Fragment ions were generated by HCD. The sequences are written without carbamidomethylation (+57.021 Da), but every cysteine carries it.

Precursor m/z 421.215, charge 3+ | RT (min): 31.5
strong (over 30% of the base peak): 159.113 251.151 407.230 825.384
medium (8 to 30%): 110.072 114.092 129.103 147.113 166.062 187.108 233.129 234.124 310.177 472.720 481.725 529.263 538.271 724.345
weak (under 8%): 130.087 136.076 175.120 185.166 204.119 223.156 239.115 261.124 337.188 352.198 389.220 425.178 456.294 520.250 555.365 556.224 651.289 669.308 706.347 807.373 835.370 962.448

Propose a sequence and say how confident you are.
SVIHTGEMPYK (99%)

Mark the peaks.
110.072  imm(H)
129.103  y1-H2O
130.087  y1-NH3
136.076  imm(Y)
147.113  y1
159.113  a2
187.108  b2
204.119  y3^2
223.156  internal IH-CO
239.115  internal HT
251.151  internal IH
261.124  y4-NH3^2
310.177  y2
352.198  internal IHT
389.220  y3-H2O
407.230  y3
425.178  internal HTGE
472.720  y8-H2O^2
481.725  y8^2
529.263  y9-H2O^2
538.271  y4
807.373  y7-H2O
825.384  y7
962.448  y8

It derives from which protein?
Zinc finger protein 550 (ZNF550, Q7Z398), residues 390 to 400.